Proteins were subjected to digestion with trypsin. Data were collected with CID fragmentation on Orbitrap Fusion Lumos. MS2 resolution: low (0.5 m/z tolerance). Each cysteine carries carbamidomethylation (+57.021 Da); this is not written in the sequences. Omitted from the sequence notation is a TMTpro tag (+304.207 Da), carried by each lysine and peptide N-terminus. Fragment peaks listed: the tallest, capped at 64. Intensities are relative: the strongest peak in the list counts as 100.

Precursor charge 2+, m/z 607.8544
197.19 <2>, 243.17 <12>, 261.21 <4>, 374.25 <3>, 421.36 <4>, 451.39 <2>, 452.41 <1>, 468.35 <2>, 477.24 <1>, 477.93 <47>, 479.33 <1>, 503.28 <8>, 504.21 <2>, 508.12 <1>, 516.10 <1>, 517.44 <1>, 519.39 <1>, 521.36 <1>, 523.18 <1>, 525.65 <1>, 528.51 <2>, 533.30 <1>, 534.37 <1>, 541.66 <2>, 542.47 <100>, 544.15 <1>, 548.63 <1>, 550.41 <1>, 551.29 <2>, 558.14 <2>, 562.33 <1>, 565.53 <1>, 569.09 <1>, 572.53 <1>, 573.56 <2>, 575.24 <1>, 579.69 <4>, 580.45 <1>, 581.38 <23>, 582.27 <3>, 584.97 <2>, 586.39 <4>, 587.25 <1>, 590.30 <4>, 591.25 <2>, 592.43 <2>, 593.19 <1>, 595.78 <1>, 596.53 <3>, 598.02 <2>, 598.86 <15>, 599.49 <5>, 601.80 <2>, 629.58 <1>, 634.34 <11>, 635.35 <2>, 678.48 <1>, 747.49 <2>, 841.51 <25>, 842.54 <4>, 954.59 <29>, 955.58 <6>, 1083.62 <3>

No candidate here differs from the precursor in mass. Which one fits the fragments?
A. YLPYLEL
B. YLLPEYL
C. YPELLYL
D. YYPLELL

Option: A; peptide: YLPYLEL. Matched ions (b and y): 10 for A, 6 for B, 5 for C and 5 for D.

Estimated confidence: 99%
Fragment matches:
- 954.59: b5
- 841.51: b4
- 581.38: b2
- 598.86: precursor-18^2
- 243.17: y2-18
- 634.34: y5
- 955.58: b5+i
- 842.54: b4+i
- 261.21: y2
- 374.25: y3
- 582.27: b2+i
- 1083.62: b6
- 635.35: y5+i